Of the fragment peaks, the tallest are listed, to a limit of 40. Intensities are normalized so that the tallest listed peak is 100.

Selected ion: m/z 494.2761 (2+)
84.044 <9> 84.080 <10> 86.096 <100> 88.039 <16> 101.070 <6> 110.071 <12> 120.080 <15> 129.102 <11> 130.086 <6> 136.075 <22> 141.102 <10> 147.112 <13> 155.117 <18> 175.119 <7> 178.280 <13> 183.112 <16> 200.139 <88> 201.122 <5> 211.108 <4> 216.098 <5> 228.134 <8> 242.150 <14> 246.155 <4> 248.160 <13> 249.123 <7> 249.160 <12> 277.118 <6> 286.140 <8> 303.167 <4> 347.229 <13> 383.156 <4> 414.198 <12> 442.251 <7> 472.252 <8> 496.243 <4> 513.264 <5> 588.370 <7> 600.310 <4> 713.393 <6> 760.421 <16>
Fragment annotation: 147.112 [y1 +K]; 248.160 [y2 +T]; 347.229 [y3 +V]; 588.370 [y5 +LQ]; 760.421 [y7 +GD]; 228.134 [b2 +NI]; 513.264 [b5 +GDL]; 129.102 [y1-H2O]; 130.086 [y1-NH3]; 211.108 [b2-NH3]; 383.156 [b4-NH3]; 496.243 [b5-NH3]; 200.139 [a2]; 183.112 [internal VT-H2O]; 201.122 [internal VT]; 242.150 [internal LQ]; 286.140 [internal IGD]; 414.198 [internal GDLQ]; 84.044 [imm. Q-NH3]; 84.080 [imm. K-NH3]; 86.096 [imm. L/I]; 88.039 [imm. D]; 101.070 [imm. Q]
Likeliest peptide: NIGDLQVTK (very high, 99%)
Formula: C42H74N12O15; Monoisotopic mass: 986.5397 Da; Precursor mass error: -2.0 ppm; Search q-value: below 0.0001; Source protein: 26S proteasome non-ATPase regulatory subunit 13 (PSMD13, Q9UNM6); Location: 124-132; Species: Homo sapiens; Order not fixed by the main ion series: N1-I2, G3-D4

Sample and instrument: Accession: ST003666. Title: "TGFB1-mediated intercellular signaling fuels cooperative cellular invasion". Source species: Homo sapiens. The sample: material: conditioned medium; strain: leader subpopulation. The proteins underwent trypsin digestion. Which instrument and fragmentation? Thermo Orbitrap Fusion Lumos Tribrid and HCD.